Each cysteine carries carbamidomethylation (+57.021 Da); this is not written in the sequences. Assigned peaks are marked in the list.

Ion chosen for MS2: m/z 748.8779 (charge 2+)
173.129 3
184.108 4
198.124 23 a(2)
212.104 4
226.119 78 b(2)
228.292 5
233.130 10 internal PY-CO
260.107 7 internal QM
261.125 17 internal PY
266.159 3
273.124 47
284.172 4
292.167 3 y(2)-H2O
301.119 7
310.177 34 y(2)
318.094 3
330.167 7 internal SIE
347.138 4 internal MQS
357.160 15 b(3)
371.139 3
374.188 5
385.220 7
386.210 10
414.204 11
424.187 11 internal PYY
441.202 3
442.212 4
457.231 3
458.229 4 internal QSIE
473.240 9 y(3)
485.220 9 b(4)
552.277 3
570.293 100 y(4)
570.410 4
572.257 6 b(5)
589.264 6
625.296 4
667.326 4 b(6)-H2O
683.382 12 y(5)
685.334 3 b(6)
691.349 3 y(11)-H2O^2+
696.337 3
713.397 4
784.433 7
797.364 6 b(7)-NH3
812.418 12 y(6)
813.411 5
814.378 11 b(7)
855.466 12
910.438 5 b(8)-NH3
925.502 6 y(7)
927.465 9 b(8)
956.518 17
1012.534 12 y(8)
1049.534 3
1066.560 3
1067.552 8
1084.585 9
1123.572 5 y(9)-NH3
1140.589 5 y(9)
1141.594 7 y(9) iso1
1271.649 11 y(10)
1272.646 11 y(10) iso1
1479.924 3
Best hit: PQMQSIEIPYYK
Estimated confidence: 0.99
Runners-up: none found
Modified residues: none
Calculated mass: 1495.7381 Da
Mass error: +2.1 ppm
Explained intensity: 68%
Precursor neutral mass: 1495.741 Da
Order not fixed by the main ion series: P1-Q2, Y11-K12

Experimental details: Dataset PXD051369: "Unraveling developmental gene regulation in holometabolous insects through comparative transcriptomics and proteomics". The origin of the sample is Bombyx mori. Digestion protease: trypsin. Mass spectrometer Orbitrap Exploris 480, fragmentation HCD.